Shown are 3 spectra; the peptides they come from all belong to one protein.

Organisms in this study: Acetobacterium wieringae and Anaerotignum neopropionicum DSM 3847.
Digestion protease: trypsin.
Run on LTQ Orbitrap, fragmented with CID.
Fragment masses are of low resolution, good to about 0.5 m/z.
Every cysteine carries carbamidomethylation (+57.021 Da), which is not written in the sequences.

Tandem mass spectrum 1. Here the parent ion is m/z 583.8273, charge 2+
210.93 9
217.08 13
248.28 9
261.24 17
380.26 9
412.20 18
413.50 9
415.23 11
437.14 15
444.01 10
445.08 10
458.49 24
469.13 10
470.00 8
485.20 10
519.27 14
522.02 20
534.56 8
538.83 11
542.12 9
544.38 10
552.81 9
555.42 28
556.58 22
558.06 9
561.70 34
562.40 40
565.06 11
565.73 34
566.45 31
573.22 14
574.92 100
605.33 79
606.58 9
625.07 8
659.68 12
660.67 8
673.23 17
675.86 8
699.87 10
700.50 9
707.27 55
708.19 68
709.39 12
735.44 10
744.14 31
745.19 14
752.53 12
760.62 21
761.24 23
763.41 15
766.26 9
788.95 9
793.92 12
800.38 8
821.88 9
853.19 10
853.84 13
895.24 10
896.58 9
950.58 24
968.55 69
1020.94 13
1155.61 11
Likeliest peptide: VVDTFFPITK
Probability: 0.99
Explained peaks:
y2+	248.28
b4+	415.23
y4+	458.49
y9++	534.56
b5-H2O+	544.38
b5+	562.40
parent-H2O++	574.92
y5+	605.33
y6-NH3+	735.44
y6+	752.53
y8-H2O+	950.58
y8+	968.55

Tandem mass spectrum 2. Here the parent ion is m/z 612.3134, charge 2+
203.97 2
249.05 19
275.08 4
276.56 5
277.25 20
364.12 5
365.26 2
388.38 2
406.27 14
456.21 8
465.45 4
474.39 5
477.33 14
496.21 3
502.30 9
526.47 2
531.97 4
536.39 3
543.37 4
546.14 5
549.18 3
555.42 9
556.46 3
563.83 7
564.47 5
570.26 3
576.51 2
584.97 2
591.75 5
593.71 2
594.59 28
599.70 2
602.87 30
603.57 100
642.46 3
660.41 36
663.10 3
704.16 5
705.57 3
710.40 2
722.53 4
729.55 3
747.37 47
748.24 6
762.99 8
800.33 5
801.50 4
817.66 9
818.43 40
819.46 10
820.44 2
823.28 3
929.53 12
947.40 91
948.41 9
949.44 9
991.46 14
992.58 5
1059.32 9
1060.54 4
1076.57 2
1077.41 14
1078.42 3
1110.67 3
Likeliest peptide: LYEASGTNIQK
Probability: 0.90
Explained peaks:
a2+	249.05
y2+	275.08
b2+	277.25
b3+	406.27
y9++	474.39
b4+	477.33
y4+	502.30
b5-H2O+	546.14
parent-H2O++	603.57
y6-H2O+	642.46
y6+	660.41
y7+	747.37
y7+ 13C	748.24
y8-H2O+	800.33
y8+	818.43
y8+ 13C	819.46
y9-H2O+	929.53
y9+	947.40
y9+ 13C	948.41
b9+	949.44
b10-H2O+	1059.32
b10+	1077.41
b10+ 13C	1078.42
y10+	1110.67

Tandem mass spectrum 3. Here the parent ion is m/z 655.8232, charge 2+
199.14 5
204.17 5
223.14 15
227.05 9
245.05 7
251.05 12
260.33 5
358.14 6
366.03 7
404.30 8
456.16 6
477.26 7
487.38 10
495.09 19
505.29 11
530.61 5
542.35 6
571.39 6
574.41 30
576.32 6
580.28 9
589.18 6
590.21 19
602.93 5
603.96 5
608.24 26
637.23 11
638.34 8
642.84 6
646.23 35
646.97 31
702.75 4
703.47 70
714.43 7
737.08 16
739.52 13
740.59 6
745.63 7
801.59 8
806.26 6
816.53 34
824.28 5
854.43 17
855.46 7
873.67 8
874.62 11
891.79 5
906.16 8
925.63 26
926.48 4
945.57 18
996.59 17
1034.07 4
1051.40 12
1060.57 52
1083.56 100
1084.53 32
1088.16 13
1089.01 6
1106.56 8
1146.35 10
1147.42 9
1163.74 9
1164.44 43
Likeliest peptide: SYDEIESNIIK
Probability: 0.90
Explained peaks:
a2+	223.14
b2+	251.05
y2+	260.33
b3+	366.03
b4-H2O+	477.26
y4+	487.38
b4+	495.09
y5+	574.41
a5+	580.28
b5-H2O+	590.21
b5+	608.24
parent-H2O++	646.97
y6+	703.47
b6+	737.08
b7-H2O+	806.26
y7+	816.53
b7+	824.28
y8+	945.57
b9+	1051.40
y9+	1060.57
b10+	1164.44

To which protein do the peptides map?
V-type ATP synthase alpha chain (ntpA, A0A136WD36, Anaerotignum neopropionicum).

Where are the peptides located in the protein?
LYEASGTNIQK (94-104), VVDTFFPITK (215-224), SYDEIESNIIK (568-578).

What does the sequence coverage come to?
32 of 591 amino acid residues (5%).